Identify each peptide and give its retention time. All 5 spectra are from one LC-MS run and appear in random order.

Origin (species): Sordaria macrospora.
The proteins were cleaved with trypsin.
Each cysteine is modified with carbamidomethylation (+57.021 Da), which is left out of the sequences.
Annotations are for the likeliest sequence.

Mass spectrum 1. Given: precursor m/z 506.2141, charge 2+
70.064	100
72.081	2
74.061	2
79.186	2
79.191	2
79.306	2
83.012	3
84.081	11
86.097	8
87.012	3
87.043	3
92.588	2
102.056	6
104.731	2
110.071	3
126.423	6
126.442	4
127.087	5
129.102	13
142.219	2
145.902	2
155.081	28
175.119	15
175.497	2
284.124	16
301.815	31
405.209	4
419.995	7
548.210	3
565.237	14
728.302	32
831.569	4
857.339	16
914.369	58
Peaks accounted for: imm. P (70.064) | imm. T (74.061) | imm. E (102.056) | a2 (127.087) | b2 (155.081) | y1 (175.119) | b3 (284.124) | y3 (405.209) | y4-NH3 (548.210) | y4 (565.237) | y5 (728.302) | y6 (857.339) | y7 (914.369)
Likeliest peptide: PGEYCTER - very high
Eluted at 4.1 min

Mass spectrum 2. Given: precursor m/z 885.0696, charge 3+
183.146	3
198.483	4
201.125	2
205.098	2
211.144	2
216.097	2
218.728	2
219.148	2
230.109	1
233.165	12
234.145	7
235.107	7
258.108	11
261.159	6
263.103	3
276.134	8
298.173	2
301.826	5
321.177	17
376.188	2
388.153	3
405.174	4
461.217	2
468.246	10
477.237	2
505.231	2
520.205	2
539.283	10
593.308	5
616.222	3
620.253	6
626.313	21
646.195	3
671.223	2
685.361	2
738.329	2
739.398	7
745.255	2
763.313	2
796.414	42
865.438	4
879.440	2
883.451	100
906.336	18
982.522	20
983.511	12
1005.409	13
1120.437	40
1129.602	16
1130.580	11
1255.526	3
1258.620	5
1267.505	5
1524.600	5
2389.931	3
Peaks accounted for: LS internal (201.125) | a2 (233.165) | y2 (234.145) | FS internal (235.107) | QE internal (258.108) | b2 (261.159) | FD internal (263.103) | FQ internal (276.134) | y3 (321.177) | b3 (376.188) | FQE internal (405.174) | y4 (468.246) | a4 (477.237) | b4 (505.231) | DFQE internal (520.205) | y5 (539.283) | b5 (620.253) | y6 (626.313) | y7 (739.398) | y8 (796.414) | y9-H2O (865.438) | y9 (883.451) | b9 (906.336) | y10 (982.522) | b10 (1005.409) | b11 (1120.437) | y11 (1129.602) | y12 (1258.620) | b12 (1267.505) | b14 (1524.600)
Likeliest peptide: IFDEDGGGDVDFQEFVSGLSAFSSK - very high
Eluted at 107.5 min

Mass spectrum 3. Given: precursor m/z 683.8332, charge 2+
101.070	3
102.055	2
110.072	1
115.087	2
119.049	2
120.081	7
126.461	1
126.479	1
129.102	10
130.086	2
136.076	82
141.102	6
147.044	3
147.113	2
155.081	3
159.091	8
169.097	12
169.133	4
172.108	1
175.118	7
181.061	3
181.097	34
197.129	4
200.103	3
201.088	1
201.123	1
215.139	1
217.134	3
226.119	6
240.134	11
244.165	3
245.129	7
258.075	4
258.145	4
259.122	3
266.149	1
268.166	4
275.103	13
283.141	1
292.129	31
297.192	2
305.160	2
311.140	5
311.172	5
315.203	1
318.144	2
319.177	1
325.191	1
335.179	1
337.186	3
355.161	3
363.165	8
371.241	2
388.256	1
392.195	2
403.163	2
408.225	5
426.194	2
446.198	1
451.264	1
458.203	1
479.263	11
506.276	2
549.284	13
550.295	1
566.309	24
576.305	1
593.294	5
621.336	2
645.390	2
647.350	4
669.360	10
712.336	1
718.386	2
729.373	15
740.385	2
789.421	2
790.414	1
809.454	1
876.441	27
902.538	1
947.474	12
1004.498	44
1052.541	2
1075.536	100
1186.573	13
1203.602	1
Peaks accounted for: imm. Q (101.070) | imm. F (120.081) | imm. Y (136.076) | QA-CO internal (172.108) | y1 (175.118) | QA internal (200.103) | PF-CO internal (217.134) | PF internal (245.129) | b2-NH3 (275.103) | FY-CO internal (283.141) | b2 (292.129) | y2-NH3 (305.160) | FY internal (311.140) | b3 (363.165) | PFF internal (392.195) | b4-NH3 (403.163) | y4-NH3 (549.284) | y4 (566.309) | y5 (729.373) | y6 (876.441) | y7 (947.474) | y8 (1004.498) | y9 (1075.536) | y10-NH3 (1186.573) | y10 (1203.602)
Likeliest peptide: YQAGAFYPFFR - very high
Eluted at 71.1 min

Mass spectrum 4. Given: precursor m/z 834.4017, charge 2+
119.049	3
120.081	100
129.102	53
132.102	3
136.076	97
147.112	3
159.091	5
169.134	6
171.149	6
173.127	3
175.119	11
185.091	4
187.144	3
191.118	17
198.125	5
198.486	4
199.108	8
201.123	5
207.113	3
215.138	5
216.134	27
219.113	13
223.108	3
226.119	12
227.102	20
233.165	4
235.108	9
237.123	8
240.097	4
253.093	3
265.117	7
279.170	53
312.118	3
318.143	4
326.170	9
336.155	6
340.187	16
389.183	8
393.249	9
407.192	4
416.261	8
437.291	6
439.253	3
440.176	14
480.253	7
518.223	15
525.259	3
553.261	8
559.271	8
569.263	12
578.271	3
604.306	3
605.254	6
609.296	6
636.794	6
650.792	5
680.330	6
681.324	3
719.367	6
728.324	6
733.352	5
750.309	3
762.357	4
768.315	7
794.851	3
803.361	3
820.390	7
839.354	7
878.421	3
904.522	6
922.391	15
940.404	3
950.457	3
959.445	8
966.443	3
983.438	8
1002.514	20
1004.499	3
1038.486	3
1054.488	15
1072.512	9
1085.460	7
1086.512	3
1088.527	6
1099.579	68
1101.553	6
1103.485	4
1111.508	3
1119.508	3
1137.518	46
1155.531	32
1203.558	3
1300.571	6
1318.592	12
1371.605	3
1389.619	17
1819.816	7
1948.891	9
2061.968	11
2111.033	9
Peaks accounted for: imm. F (120.081) | y1 (132.102) | imm. Y (136.076) | AF-CO internal (191.118) | b2-H2O (198.125) | b2-NH3 (199.108) | YA-CO internal (207.113) | b2 (216.134) | AF internal (219.113) | PQ internal (226.119) | YA internal (235.108) | TY-CO internal (237.123) | TY internal (265.117) | y2 (279.170) | YAT-H2O internal (318.143) | YAT internal (336.155) | PQY internal (389.183) | ATYA internal (407.192) | PQYE internal (518.223) | b10-H2O^2+ (569.263) | b10^2+ (578.271) | b5 (604.306) | PQYES internal (605.254) | b11-H2O^2+ (650.792) | b6 (733.352) | PQYESY internal (768.315) | b7-NH3 (803.361) | b7 (820.390) | b8 (983.438) | b9 (1054.488) | b10-H2O (1137.518) | b10 (1155.531) | b11-H2O (1300.571) | b11 (1318.592) | b12-H2O (1371.605) | b12 (1389.619)
Likeliest peptide: SKPQYESYATYAFL - very high
Eluted at 64.6 min

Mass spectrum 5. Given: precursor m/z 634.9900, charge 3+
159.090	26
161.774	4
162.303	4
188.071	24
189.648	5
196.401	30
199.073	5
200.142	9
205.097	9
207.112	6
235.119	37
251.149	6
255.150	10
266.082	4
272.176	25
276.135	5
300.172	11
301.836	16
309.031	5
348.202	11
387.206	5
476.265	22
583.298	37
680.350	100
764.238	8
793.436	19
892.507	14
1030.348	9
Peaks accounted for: imm. W (159.090) | y1 (205.097) | PH internal (235.119) | HL internal (251.149) | a2 (272.176) | y2 (276.135) | b2 (300.172) | LPH internal (348.202) | b3 (387.206) | PHLGA internal (476.265) | y5 (583.298) | y6 (680.350) | y7 (793.436) | y8 (892.507)
Likeliest peptide: WLSFFNSEVLPHLGAW - very high
Eluted at 111.1 min